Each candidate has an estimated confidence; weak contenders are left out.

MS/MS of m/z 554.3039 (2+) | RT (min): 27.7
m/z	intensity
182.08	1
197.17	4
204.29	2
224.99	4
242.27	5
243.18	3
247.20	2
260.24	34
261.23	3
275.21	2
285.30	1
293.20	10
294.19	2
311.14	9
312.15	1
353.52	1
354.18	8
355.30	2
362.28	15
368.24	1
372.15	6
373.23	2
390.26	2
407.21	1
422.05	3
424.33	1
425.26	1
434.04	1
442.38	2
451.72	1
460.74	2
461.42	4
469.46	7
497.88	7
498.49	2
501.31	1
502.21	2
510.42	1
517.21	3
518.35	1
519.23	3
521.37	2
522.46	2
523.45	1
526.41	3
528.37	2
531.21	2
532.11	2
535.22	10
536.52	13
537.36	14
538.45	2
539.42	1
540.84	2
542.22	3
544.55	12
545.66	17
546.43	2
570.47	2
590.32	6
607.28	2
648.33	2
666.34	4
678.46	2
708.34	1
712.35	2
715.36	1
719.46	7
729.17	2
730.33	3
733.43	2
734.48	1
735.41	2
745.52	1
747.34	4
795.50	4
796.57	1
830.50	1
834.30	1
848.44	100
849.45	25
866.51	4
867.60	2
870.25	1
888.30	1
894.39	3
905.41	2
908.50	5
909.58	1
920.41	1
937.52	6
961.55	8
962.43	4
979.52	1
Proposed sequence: LGAAEKYDIK - 99%
Modified residues: none
Elemental formula: C50H82N12O16
Mass error: -3.5 ppm
Cleavages seen: 7 of 9
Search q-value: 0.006
Precursor neutral mass: 1106.593 Da
Annotation:
ion	m/z
y2	260.24
y8++	469.46
y9++	497.88
precursor-H2O++	545.66
y5-H2O	648.33
y5	666.34
y6	795.50
y6 isotope	796.57
b8	848.44
y7	866.51
y7 isotope	867.60
y8	937.52
b9	961.55
b9 isotope	962.43

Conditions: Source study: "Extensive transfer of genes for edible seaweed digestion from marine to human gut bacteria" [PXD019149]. Sample organism: Bacteroides thetaiotaomicron. Experimental condition: strain: 3731. Proteins were digested with trypsin. Spectra from LTQ Orbitrap Classic, fragmentation method CID. Fragment masses are of low resolution, good to about 0.5 m/z.